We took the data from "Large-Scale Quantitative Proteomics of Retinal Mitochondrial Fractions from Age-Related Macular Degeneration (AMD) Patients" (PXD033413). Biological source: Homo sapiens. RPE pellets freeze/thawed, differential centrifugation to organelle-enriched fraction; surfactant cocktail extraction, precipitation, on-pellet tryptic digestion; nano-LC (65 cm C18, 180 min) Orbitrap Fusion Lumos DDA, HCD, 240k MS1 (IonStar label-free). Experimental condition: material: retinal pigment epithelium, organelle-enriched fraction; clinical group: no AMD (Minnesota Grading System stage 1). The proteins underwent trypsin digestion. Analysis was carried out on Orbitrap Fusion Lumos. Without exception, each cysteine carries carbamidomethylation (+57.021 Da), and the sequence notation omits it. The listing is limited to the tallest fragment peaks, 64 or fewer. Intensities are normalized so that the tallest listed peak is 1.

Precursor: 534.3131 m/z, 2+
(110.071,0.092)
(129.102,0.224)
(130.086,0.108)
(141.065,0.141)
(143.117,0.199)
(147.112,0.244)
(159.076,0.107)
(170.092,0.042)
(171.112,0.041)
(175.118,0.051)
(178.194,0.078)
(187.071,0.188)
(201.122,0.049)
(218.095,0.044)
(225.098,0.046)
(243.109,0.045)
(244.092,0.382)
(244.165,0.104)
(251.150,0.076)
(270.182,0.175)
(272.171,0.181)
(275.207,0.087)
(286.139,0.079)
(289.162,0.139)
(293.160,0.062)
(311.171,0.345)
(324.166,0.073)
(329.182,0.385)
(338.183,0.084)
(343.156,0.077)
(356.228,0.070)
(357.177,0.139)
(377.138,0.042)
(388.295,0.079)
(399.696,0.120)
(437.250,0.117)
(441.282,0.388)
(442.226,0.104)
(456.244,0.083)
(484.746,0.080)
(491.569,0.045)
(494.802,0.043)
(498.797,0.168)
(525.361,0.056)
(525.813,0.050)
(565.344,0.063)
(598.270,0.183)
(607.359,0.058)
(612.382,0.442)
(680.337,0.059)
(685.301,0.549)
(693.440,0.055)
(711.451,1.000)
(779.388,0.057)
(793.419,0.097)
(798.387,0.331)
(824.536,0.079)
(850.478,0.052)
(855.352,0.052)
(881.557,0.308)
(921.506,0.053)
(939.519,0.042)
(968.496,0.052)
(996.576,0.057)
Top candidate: QDISVHKLK (60%) or QDIVSHKLK (15%) or QDISVHLKK (5%)
These differ by one swap of neighbours.
Neutral mass: 1066.612 Da
Assigned peaks (best match):
| m/z | ion |
|---|---|
| 110.071 | imm H |
| 129.102 | y1-H2O |
| 130.086 | y1-NH3 |
| 147.112 | y1 |
| 244.092 | b2 |
| 324.166 | SVH internal |
| 329.182 | a3 |
| 356.228 | y6++ |
| 357.177 | b3 |
| 388.295 | y3 |
| 437.250 | ISVH internal |
| 680.337 | b6 |
| 693.440 | y6-H2O |
| 711.451 | y6 |
| 824.536 | y7 |
| 921.506 | b8 |
Probably mixed in: VGILSGHDNR [z=2] - y1 175.118, b3 270.182, y2 289.162, y5 598.270, y6 685.301, y7 798.387, y9 968.496